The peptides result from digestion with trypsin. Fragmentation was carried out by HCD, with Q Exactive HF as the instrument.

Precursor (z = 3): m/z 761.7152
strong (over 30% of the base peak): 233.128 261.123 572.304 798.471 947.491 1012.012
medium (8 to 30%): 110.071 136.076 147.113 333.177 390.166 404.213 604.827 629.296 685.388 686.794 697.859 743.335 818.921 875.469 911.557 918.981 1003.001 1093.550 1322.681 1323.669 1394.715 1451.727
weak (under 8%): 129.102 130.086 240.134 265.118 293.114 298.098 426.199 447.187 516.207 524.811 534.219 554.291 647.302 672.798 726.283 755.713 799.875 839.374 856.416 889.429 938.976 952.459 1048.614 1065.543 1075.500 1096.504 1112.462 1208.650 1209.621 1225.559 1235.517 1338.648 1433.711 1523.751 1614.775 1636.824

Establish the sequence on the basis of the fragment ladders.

The neutral mass of the precursor (m/z 761.7152, 3+) is 2282.124 Da.

y series, C-terminal end first, starting from the mass of water plus a proton (19.018):
y1 147.113: +128.095 = K
y? 333.177: +186.064 = a gap that could be W, or A + D, or E + G
y? 404.213: +71.036 = A
y? 572.304: +168.091 = a gap that could be A + P
y? 685.388: +113.084 = L/I
y? 798.471: +113.083 = L/I
y? 911.557: +113.086 = L/I
y? 1048.614: +137.057 = H
y? 1208.650: +160.036 = C(+57.02)
y? 1323.669: +115.019 = D
y? 1394.715: +71.046 = A
y? 1523.751: +129.036 = E
y? 1636.824: +113.073 = L/I
Between the last y ion and the whole peptide (MH+): 646.31 = a stretch that the mass alone does not identify

b series, read from the N-terminus, beginning at a proton (1.007):
b2 261.123: +260.116 = a gap that could be L/I + M(+15.99), or P + Y
b3 390.166: +129.043 = E
b4 447.187: +57.021 = G
b5 534.219: +87.032 = S
b6 647.302: +113.083 = L/I
b8 889.429: +242.127 = a gap that could be E + L/I, or K + N
b? 1075.500: +186.071 = a gap that could be W, or A + D, or E + G
b? 1235.517: +160.017 = C(+57.02)

Reading, N- to C-terminus: [gap 260.116]EGSLLEADC[+57.0215]HLLL[gap 168.091]A[gap 186.064]K (unresolved stretches are given as masses). L stands for leucine or isoleucine, which have the same mass.

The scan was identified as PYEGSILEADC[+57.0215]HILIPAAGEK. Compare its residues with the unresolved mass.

Gap 260.116 -> PY (260.116)
Gap 168.091 -> PA (168.090)
Gap 186.064 -> GE (186.064)
The peptide's calculated mass is 2282.125 Da.

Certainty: 99%
Fragment matches:
110.071 H immonium
129.102 y1-H2O
130.086 y1-NH3
136.076 Y immonium
147.113 y1
233.128 a2
240.134 int. PAA
261.123 b2
265.118 int. YE-CO
293.114 int. YE
298.098 int. C[+57.0215]H
333.177 y3
390.166 b3
404.213 y4
426.199 int. PAAGE
447.187 b4
516.207 b5-H2O
524.811 y10(2+)
534.219 b5
554.291 y6-H2O
572.304 y6
604.827 y11(2+)
629.296 b6-H2O
647.302 b6
685.388 y7
686.794 b12(2+)
697.859 y13(2+)
743.335 b13(2+)
755.713 parent-H2O(3+)
798.471 y8
799.875 b14(2+)
818.921 y15(2+)
856.416 b15(2+)
875.469 y16(2+)
889.429 b8
911.557 y9
918.981 y17(2+)
938.976 y18-NH3(2+)
947.491 y18(2+)
1003.001 y19-H2O(2+)
1012.012 y19(2+)
1048.614 y10
1075.500 b10
1093.550 y20(2+)
1208.650 y11
1235.517 b11
1323.669 y12
1394.715 y13
1523.751 y14
1636.824 y15